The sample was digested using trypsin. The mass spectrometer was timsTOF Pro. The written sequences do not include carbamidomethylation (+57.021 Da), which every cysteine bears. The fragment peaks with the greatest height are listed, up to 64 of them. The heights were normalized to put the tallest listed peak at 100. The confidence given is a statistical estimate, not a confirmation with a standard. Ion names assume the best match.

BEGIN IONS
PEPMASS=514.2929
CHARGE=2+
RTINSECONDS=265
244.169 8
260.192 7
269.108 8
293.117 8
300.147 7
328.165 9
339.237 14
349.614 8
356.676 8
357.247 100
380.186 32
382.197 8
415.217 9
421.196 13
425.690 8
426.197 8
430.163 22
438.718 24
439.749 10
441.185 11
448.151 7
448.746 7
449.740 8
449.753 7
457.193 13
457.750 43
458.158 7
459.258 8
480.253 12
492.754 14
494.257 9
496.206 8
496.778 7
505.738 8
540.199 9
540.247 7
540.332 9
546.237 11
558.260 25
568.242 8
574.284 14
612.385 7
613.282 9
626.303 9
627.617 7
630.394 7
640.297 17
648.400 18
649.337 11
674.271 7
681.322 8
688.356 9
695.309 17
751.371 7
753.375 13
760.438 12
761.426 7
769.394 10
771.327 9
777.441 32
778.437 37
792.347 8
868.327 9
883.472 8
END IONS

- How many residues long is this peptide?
  It has 8 residues.

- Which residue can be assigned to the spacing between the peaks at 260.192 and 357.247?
  Gap 97.055: proline (P), residue mass 97.053.

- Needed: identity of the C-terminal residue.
  Lysine, K.

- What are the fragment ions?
  y2 +LK = 260.192, y3 +P = 357.247, y5 +YK = 648.400, y6 +E = 777.441, y7++ +H = 457.750, b3 +IHE = 380.186, y3-H2O = 339.237, y7-H2O++ = 448.746, b6-NH3 = 751.371, int(HEY) = 430.163, int(HEYK) = 558.260

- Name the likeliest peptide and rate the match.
  1. IHEYKPLK - 95%

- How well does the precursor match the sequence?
  The calculated value is m/z 514.3004, and the resulting error is -14.6 ppm.

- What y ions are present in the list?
  y2, y3, y5, y6 and y7.

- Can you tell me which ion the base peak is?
  The peak at m/z 357.247 belongs to y3, i.e. the last 3 residues (PLK), charge 1+.

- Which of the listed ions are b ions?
  b3.